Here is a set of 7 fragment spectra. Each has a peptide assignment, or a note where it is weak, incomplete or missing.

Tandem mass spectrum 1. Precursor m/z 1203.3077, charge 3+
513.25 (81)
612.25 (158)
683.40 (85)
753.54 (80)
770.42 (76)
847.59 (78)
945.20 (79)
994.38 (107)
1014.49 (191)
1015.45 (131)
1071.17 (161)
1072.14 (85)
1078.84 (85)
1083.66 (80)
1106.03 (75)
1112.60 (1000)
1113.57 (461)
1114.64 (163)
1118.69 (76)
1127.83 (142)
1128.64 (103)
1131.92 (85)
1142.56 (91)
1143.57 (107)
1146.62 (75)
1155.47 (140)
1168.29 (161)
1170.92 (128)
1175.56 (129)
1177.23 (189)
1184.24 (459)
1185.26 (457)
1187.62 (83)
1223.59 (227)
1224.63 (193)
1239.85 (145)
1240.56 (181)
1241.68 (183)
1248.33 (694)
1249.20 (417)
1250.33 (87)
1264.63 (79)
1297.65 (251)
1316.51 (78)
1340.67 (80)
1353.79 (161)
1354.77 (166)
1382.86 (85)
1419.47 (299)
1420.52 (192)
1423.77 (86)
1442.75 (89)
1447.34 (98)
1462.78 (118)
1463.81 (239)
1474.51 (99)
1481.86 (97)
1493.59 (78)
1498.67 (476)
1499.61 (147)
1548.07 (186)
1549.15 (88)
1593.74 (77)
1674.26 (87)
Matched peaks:
1112.60,y11
1240.56,y12
1353.79,y13
1297.65,y24^2
1419.47,y26^2
1462.78,y27^2
1498.67,y28^2
1548.07,y29^2
513.25,b4
612.25,b5
683.40,b6
770.42,b7
1014.49,b9
1340.67,b12
1071.17,b19^2
1127.83,b20^2
1184.24,b21^2
1248.33,b22^2
1674.26,b31^2
1223.59,y12-NH3
1423.77,b13-H2O
1118.69,b20-H2O^2
1175.56,b21-NH3^2 or b21-H2O^2
1113.57,y11 iso1
1224.63,y12-NH3 iso1
1354.77,y13 iso1
What it could be:
1. YVIHVASPFPTQTPKEESELIQPAVEGTQAVLK picked at isotope +1: 0.75
2. YVIHVASPFPTQTPKEESELIQ[Deamidated]PAVEGTQAVLK: 0.05
3. YVIHVASPFPTQTPKEESELIQPAVEGTQ[Deamidated]AVLK: 0.05

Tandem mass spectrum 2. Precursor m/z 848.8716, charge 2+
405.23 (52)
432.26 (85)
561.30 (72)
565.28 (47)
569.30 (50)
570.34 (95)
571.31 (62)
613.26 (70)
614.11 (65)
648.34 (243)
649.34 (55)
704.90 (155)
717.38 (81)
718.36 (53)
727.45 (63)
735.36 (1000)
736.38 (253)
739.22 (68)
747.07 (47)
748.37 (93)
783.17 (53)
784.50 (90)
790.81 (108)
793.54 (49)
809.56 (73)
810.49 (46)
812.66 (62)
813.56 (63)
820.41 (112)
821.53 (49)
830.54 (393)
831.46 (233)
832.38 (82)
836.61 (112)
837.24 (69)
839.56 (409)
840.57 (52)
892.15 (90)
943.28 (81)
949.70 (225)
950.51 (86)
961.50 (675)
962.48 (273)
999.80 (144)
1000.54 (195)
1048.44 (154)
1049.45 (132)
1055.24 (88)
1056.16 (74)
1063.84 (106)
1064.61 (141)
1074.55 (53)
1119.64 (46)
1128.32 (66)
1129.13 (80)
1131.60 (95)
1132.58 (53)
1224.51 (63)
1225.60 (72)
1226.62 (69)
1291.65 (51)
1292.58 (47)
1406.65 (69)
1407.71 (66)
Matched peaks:
432.26,y4
561.30,y5
648.34,y6
735.36,y7
961.50,y9
1074.55,y10
1131.60,y11
1291.65,y12
1406.65,y13
405.23,b3
565.28,b4
1048.44,b9
820.41,a7
717.38,y7-H2O or b6-H2O
839.56,parent-H2O^2
649.34,y6 iso1
736.38,y7 iso1
962.48,y9 iso1
1132.58,y11 iso1
1292.58,y12 iso1
1407.71,y13 iso1
What it could be:
1. C[Carbamidomethyl]EDC[Carbamidomethyl]GLLLSSEAEGR picked at isotope +1: 0.99
Chemical formula: C66H110N20O28S2 | Calculated monoisotopic mass: 1694.7240 Da | Intensity explained: 49%

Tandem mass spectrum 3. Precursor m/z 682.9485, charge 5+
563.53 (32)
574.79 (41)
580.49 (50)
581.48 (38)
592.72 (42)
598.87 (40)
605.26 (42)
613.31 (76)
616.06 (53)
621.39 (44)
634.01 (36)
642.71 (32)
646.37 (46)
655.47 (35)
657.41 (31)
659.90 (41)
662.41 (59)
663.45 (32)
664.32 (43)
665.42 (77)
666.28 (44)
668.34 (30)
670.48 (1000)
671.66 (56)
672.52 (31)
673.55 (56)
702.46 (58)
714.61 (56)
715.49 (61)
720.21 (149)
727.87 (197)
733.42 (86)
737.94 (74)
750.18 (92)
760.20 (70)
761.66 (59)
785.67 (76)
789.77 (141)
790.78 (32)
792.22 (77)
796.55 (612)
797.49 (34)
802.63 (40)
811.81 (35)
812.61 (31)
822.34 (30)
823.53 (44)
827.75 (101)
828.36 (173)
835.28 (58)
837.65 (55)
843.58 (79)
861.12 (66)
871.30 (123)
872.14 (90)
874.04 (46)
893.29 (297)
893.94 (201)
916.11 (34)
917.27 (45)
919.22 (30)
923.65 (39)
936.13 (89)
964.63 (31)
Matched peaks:
789.77,y21^3
893.29,y24^3
605.26,b6
662.41,b7
733.42,b8
936.13,y26^3 or b18-H2O^2
663.45,b7 iso1
What it could be:
1. DIFSAAGAPVDWEDVDVTPVKGPDGNFRLPPK picked at isotope +1: 0.70

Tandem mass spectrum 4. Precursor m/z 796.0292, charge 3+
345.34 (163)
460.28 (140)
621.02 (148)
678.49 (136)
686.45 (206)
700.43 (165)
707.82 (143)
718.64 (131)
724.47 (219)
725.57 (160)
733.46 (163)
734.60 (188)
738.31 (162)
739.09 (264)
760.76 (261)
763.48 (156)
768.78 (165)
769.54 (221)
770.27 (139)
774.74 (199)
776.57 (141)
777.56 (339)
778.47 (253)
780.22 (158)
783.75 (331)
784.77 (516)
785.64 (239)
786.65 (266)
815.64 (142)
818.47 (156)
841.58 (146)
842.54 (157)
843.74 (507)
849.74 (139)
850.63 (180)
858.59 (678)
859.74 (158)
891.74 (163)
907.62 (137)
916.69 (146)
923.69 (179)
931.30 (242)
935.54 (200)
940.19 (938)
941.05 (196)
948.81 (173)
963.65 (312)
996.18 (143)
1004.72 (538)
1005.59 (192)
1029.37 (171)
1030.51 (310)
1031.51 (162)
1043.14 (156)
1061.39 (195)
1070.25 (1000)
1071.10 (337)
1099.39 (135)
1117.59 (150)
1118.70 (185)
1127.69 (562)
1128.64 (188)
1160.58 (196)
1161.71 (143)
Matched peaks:
345.34,y3
460.28,y4
686.45,y6
815.64,y7
916.69,y8
1030.51,y9
1117.59,y10
734.60,y13^2
784.77,y14^2
858.59,y15^2
940.19,y16^2
1004.72,y17^2
1070.25,y18^2
1127.69,y19^2
678.49,b11^2
850.63,b14^2
963.65,b16^2
1031.51,y9 iso1
What it could be:
1. MDMEYFTNHVSNTEILDPTK picked at isotope +1: 0.99
Chemical formula: C103H157N25O36S2 | Calculated monoisotopic mass: 2384.0664 Da | Intensity explained: 42% | Source protein: BTB domain-containing protein (A0A8W8JZV6)

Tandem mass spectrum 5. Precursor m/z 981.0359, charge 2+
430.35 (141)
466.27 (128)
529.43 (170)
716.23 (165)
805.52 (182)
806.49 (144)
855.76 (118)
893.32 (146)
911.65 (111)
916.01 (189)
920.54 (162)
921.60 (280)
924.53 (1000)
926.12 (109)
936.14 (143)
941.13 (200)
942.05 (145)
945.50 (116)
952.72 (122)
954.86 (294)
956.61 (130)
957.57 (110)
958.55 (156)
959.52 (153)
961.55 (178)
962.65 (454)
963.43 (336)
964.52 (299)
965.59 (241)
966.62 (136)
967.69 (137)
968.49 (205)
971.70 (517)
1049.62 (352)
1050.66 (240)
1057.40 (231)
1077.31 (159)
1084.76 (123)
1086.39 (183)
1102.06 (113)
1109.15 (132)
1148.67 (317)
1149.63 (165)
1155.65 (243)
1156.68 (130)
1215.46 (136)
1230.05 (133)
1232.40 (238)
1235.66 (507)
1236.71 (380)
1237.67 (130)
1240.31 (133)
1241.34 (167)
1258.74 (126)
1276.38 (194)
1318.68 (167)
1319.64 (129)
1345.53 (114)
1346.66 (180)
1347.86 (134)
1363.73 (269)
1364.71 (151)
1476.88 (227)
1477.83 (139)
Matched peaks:
430.35,y4
529.43,y5
805.52,y7
920.54,y8
1049.62,y9
1148.67,y10
1235.66,y11
1363.73,y12
1476.88,y13
1155.65,b11
1318.68,b12
466.27,b5-H2O
971.70,parent-H2O^2
1050.66,y9 iso1
1149.63,y10 iso1
1156.68,b11 iso1
1236.71,y11 iso1
1319.64,b12 iso1
1364.71,y12 iso1
1477.83,y13 iso1
What it could be:
1. LPDGTLQSVEDYIVGIIK picked at isotope +1: 0.99
Chemical formula: C89H146N20O29 | Calculated monoisotopic mass: 1959.0565 Da | Intensity explained: 36%

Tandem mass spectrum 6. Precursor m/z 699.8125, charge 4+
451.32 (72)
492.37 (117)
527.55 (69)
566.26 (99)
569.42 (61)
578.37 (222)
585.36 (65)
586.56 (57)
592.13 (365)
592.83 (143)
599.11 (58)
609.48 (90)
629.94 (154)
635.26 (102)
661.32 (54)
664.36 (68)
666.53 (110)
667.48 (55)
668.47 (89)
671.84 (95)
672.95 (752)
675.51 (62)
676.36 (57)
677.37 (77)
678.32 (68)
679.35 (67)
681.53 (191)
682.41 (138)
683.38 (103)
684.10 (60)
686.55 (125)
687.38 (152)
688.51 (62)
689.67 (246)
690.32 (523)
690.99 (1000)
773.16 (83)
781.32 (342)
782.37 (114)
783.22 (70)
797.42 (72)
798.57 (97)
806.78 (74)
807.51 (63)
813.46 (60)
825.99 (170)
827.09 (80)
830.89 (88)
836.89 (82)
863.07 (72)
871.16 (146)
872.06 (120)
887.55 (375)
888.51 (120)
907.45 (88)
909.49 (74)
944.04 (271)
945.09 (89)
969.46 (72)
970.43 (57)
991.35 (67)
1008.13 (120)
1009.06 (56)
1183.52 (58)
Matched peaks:
451.32,y3
566.26,y4
781.32,y6
909.49,y7
585.36,y9^2
668.47,b5
797.42,b6
492.37,b7^2
1183.52,b9
887.55,b14^2
944.04,b15^2
629.94,b15^3
1008.13,b16^2
677.37,y5-NH3
592.13,b14^3 or b9^2
782.37,y6 iso1
What it could be:
1. C[Carbamidomethyl]QIHEEWAEGKEEM[Oxidation]LQSQDYLR picked at isotope +1: 0.75
2. C[Carbamidomethyl]QIHEEWAEGKEEM[Oxidation]LQ[Deamidated]SQDYLR: 0.10

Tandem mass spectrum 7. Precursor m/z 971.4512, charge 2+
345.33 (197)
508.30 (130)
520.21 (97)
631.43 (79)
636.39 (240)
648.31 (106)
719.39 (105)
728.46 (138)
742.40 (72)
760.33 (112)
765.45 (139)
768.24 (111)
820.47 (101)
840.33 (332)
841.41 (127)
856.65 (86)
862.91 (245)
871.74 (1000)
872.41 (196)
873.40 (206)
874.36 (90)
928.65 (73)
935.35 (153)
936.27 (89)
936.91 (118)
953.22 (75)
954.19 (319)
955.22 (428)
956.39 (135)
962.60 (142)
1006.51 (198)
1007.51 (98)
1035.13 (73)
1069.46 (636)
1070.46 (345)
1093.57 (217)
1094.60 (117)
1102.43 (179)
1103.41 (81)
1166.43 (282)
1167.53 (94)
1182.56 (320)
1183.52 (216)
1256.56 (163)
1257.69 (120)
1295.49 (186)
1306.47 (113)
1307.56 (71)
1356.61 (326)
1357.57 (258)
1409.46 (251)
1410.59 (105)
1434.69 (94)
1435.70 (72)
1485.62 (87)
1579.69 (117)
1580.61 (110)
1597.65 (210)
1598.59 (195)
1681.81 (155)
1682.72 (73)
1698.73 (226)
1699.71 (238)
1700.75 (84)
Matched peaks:
345.33,y3
508.30,y4
636.39,y5
840.33,y7
1069.46,y9
1182.56,y10
1356.61,y11
1485.62,y12
760.33,b6
873.40,b7
1102.43,b9
1306.47,b11
1434.69,b12
1597.65,b13
1698.73,b14
765.45,y6-H2O
742.40,b6-H2O
1579.69,b13-H2O
962.60,parent-H2O^2
841.41,y7 iso1
874.36,b7 iso1
1070.46,y9 iso1
1103.41,b9 iso1
1183.52,y10 iso1
1307.56,b11 iso1
1357.57,y11 iso1
1435.70,b12 iso1
1598.59,b13 iso1
1699.71,b14 iso1
What it could be:
1. VIDEEC[Propionamide]LNDGFQYTPK: 0.90
Chemical formula: C85H128N20O30S | Calculated monoisotopic mass: 1940.8826 Da | Precursor error: +2.7 ppm | Intensity explained: 48%

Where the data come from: Organism(s): Magallana gigas. Conditions of this sample: material: gill mitochondria; extract: phosphoprotein-enriched mitochondrial proteins. Proteolysis was carried out with trypsin. Low-resolution MS/MS; allow 0.5 m/z on fragment masses.